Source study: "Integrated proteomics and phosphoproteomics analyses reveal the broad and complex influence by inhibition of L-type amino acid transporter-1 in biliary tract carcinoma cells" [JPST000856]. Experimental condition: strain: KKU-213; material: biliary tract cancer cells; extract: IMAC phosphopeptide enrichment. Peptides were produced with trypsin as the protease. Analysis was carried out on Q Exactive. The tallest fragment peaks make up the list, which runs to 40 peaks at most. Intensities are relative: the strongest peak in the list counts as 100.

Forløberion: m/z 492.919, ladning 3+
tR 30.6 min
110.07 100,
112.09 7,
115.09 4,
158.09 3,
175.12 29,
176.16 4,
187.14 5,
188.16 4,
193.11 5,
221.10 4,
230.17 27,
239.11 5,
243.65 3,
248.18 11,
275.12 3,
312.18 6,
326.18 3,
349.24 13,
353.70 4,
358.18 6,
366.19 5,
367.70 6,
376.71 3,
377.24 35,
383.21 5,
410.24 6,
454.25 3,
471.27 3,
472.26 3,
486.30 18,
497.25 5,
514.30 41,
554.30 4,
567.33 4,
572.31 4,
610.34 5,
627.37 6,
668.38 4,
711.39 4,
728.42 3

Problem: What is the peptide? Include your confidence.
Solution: (tmt)-FHHTIGGS(ph)RR, probable, 90% or (tmt)-FHHT(ph)IGGSRR, unlikely, 10%
These differ only in where the modification sits.

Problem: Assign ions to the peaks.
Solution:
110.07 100 imm. H,
112.09 7 imm. R-NH3,
115.09 4 ?,
158.09 3 y1-NH3,
175.12 29 y1,
176.16 4 ?,
187.14 5 ?,
188.16 4 ?,
193.11 5 ?,
221.10 4 int HT-H2O,
230.17 27 tag ion,
239.11 5 int HT,
243.65 3 ?,
248.18 11 ?,
275.12 3 int HH,
312.18 6 ?,
326.18 3 b3 2+,
349.24 13 a1,
353.70 4 ?,
358.18 6 ?,
366.19 5 ?,
367.70 6 b4-H2O 2+,
376.71 3 b4 2+,
377.24 35 b1,
383.21 5 ?,
410.24 6 ?,
454.25 3 ?,
471.27 3 ?,
472.26 3 ?,
486.30 18 a2,
497.25 5 ?,
514.30 41 b2,
554.30 4 ?,
567.33 4 ?,
572.31 4 ?,
610.34 5 ?,
627.37 6 y6-H3PO4,
668.38 4 ?,
711.39 4 ?,
728.42 3 y7-H3PO4

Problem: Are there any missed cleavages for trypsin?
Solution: Missed cleavage count: 1; located after R9.

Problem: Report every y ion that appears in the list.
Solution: y1.

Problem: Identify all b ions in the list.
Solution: b1, b2, b3 and b4.

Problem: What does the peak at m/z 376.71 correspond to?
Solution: The peak at m/z 376.71 is assigned to b4 2+, which represents the first 4 residues (FHHT), charge 2+.